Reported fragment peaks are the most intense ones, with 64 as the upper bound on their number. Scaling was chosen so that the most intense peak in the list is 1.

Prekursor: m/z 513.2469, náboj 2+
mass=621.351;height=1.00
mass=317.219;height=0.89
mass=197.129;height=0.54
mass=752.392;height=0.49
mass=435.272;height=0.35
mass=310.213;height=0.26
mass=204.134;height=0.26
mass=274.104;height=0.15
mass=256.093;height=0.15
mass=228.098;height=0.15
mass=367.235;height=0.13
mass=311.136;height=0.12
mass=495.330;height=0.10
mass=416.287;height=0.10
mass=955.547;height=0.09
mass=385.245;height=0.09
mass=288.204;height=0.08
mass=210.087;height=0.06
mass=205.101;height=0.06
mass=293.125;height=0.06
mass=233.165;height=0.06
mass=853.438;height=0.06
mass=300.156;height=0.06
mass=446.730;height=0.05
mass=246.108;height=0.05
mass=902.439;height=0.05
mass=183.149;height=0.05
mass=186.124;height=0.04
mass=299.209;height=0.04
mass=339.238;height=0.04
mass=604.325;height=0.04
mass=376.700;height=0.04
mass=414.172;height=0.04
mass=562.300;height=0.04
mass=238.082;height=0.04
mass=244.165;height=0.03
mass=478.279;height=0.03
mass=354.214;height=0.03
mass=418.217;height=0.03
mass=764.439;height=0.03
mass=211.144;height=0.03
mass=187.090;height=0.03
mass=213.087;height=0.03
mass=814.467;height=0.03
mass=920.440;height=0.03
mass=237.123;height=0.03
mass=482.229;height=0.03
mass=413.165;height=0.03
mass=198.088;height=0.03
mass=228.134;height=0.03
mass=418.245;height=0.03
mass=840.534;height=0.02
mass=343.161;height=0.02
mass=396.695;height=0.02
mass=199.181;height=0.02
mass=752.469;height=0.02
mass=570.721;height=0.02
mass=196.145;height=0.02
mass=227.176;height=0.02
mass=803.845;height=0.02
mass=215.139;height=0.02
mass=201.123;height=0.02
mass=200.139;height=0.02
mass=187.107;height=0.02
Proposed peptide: DGTMWFLR
Confidence: 0.99
Mods: none; Elemental formula: C47H68N12O12S; Precursor error: -0.8 ppm; Matched intensity: 38%; Cleavages seen: 5 of 7; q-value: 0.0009; Protein: General negative regulator of transcription subunit 3 (NOT3, P06102); Protein positions: 738-745; Protein's organism: Saccharomyces cerevisiae; Neutral mass: 1024.479 Da
Fragment assignments:
mass=621.351;height=1.00 y4
mass=317.219;height=0.89 unassigned
mass=197.129;height=0.54 unassigned
mass=752.392;height=0.49 y5
mass=435.272;height=0.35 y3
mass=310.213;height=0.26 unassigned
mass=204.134;height=0.26 unassigned
mass=274.104;height=0.15 b3
mass=256.093;height=0.15 b3-18
mass=228.098;height=0.15 unassigned
mass=367.235;height=0.13 unassigned
mass=311.136;height=0.12 unassigned
mass=495.330;height=0.10 unassigned
mass=416.287;height=0.10 unassigned
mass=955.547;height=0.09 unassigned
mass=385.245;height=0.09 unassigned
mass=288.204;height=0.08 y2
mass=210.087;height=0.06 unassigned
mass=205.101;height=0.06 unassigned
mass=293.125;height=0.06 unassigned
mass=233.165;height=0.06 unassigned
mass=853.438;height=0.06 y6
mass=300.156;height=0.06 unassigned
mass=446.730;height=0.05 y7-18^2
mass=246.108;height=0.05 a3
mass=902.439;height=0.05 unassigned
mass=183.149;height=0.05 unassigned
mass=186.124;height=0.04 unassigned
mass=299.209;height=0.04 unassigned
mass=339.238;height=0.04 unassigned
mass=604.325;height=0.04 y4-17
mass=376.700;height=0.04 y5^2
mass=414.172;height=0.04 unassigned
mass=562.300;height=0.04 unassigned
mass=238.082;height=0.04 unassigned
mass=244.165;height=0.03 unassigned
mass=478.279;height=0.03 unassigned
mass=354.214;height=0.03 unassigned
mass=418.217;height=0.03 y6-18^2
mass=764.439;height=0.03 unassigned
mass=211.144;height=0.03 unassigned
mass=187.090;height=0.03 unassigned
mass=213.087;height=0.03 unassigned
mass=814.467;height=0.03 unassigned
mass=920.440;height=0.03 unassigned
mass=237.123;height=0.03 unassigned
mass=482.229;height=0.03 unassigned
mass=413.165;height=0.03 unassigned
mass=198.088;height=0.03 unassigned
mass=228.134;height=0.03 unassigned
mass=418.245;height=0.03 y3-17
mass=840.534;height=0.02 unassigned
mass=343.161;height=0.02 unassigned
mass=396.695;height=0.02 unassigned
mass=199.181;height=0.02 unassigned
mass=752.469;height=0.02 unassigned
mass=570.721;height=0.02 unassigned
mass=196.145;height=0.02 unassigned
mass=227.176;height=0.02 unassigned
mass=803.845;height=0.02 unassigned
mass=215.139;height=0.02 unassigned
mass=201.123;height=0.02 unassigned
mass=200.139;height=0.02 unassigned
mass=187.107;height=0.02 unassigned

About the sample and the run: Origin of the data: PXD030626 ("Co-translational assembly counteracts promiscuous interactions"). Organism: Saccharomyces cerevisiae. Recorded for this sample: material: affinity pull-down eluate. Digestion was done with trypsin. Data were collected on Orbitrap Fusion Lumos. The software merged each recognised isotope cluster into one peak at charge 1.